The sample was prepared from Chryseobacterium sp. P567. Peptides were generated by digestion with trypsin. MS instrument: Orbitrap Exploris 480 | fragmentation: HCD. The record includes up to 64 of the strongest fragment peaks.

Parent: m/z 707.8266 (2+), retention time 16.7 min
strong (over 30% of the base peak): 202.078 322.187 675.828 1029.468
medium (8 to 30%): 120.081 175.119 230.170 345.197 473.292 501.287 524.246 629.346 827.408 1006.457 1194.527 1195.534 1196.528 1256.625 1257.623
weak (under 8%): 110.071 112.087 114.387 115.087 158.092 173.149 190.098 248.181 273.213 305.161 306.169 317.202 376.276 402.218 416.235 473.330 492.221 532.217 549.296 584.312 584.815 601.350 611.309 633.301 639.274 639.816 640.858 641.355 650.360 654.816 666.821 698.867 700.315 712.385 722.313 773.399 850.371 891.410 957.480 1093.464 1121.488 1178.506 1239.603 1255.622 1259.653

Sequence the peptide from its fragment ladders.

The precursor appears at m/z 707.8266 with charge 2+; its neutral mass is 1413.639 Da.

In the y series, reading runs from the C-terminus and begins at water plus a proton (19.018):
y1 175.119: +156.101 = R
y2 322.187: +147.068 = F
y4 524.246: +202.059 = maybe A + M, or D + S; order not shown
y5 639.274: +115.028 = D
Subtract the last y ion from the whole peptide (MH+): 775.37 = residues not identified by this step

b ions: N-terminus first, starting mass one proton (1.007):
b1 345.197: +344.190 = perhaps D, after taking off the terminal +229.16
b2 402.218: +57.021 = G
b3 501.287: +99.069 = V
b4 629.346: +128.059 = Q
b6 891.410: +262.064 = maybe D + M(+15.99), or M + M; order not shown
b8 1093.464: +202.054 = maybe D + S; order not shown
The last b ion falls 303.17 short of MH+ minus water, which corresponds to maybe F + R; order not shown

The complement of y 639.274 lies 147.03 from b 629.346: M(+15.99)

These steps get as far as {344.190}GVQM[+15.9949]D{202.054}FR, leaving the gaps open.

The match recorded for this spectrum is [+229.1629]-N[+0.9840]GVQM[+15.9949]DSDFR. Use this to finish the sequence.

[+229.1629]-N[+0.9840] weighs 344.190, for the gap of 344.190.
SD weighs 202.059, for the gap of 202.054.
Peptide mass: 1413.640 Da (calculated).

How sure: 0.99
Interpreted peaks: 675.828 [precursor-CH4SO²⁺] | 322.187 [y_2] | 1029.468 [b_8-CH4SO] | 827.408 [b_6-CH4SO] | 524.246 [y_4] | 230.170 [cleaved tag] | 175.119 [y_1] | 345.197 [b_1] | 629.346 [b_4] | 1006.457 [y_9-CH4SO] | 473.292 [a_3] | 501.287 [b_3] | 120.081 [imm. F] | 305.161 [y_2-NH3] | 601.350 [a_4] | 402.218 [b_2] | 1093.464 [b_8] | 158.092 [y_1-NH3] | 712.385 [b_5-CH4SO] | 850.371 [y_7-CH4SO] | 639.274 [y_5] | 722.313 [y_6-CH4SO] | 112.087 [imm. R-NH3] | 317.202 [a_1] | 891.410 [b_6]